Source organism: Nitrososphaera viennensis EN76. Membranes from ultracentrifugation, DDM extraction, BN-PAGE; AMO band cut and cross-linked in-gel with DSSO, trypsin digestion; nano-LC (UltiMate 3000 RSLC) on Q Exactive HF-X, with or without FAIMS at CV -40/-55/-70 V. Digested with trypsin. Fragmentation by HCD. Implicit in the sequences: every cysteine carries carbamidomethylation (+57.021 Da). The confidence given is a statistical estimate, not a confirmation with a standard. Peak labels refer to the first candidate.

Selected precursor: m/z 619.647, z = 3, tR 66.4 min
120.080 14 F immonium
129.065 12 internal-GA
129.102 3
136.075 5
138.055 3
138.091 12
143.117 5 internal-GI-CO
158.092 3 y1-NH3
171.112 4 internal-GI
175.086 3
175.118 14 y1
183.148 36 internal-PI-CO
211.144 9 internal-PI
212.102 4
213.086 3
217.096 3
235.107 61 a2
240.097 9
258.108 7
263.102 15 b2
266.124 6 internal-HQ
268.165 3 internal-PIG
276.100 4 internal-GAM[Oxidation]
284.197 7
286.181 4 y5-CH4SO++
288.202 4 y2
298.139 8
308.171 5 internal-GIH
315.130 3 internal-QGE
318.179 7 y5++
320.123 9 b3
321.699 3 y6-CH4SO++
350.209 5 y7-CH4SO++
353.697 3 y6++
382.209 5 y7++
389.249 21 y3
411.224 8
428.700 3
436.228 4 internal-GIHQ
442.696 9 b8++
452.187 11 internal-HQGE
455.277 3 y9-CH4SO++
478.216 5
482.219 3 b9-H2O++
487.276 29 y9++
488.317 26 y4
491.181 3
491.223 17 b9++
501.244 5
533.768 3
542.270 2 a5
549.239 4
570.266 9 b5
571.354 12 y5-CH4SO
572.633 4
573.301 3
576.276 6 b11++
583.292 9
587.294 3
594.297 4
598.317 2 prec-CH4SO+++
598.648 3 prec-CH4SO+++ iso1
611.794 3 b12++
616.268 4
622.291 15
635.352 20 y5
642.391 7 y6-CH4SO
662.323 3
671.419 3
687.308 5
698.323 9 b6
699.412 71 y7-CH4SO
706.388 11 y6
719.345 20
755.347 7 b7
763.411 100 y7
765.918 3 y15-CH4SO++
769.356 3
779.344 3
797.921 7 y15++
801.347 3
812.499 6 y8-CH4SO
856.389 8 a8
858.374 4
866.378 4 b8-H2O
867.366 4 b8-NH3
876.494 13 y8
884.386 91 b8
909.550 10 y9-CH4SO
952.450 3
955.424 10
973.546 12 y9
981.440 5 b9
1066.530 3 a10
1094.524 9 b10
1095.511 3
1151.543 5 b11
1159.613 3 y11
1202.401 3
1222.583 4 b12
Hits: {"DFGIHQGEPIGAM[Oxidation]VTLR": "99%"}
Modified residues: oxidation on M13
Molecular formula: C81H129N23O25S
Calculated mass: 1855.9251 Da
Matched intensity: 80%
Backbone bonds with an ion: 14 of 16
Protein: Large ribosomal subunit protein uL5 (rpl5p, A0A060HM94)
Location: 52-68
Residues the ladder does not order: D1-F2, I4-H5